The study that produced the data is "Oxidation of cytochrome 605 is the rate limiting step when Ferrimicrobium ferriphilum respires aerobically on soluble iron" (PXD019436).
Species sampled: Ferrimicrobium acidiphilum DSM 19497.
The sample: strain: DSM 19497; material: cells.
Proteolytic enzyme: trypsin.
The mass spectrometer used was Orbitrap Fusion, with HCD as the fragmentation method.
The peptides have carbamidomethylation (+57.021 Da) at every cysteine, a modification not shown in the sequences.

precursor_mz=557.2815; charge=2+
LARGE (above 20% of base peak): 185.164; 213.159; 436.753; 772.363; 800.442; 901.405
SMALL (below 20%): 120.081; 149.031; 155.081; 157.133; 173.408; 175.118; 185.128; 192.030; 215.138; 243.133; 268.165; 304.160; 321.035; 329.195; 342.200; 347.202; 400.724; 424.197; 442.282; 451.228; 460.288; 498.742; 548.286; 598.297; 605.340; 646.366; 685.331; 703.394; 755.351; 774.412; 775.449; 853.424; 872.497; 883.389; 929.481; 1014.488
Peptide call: VLESSFFER (prob. 0.99)
Elemental formula: C51H76N12O16 | Share of listed intensity explained: 65% | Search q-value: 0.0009 | Protein: FtsX-like permease family protein (FEAC_14960, A0A0D8FUV1) | Protein positions: 115-123 | Organism: Ferrimicrobium acidiphilum | Residues the ladder does not order: none
Interpreted peaks: 901.405 = y7; 185.164 = a2; 772.363 = y6; 213.159 = b2; 1014.488 = y8; 685.331 = y5; 883.389 = y7-H2O; 598.297 = y4; 451.228 = y3; 243.133 = int LE; 215.138 = int LE-CO; 175.118 = y1; 342.200 = b3; 498.742 = y8-H2O^2+; 304.160 = y2; 120.081 = immonium F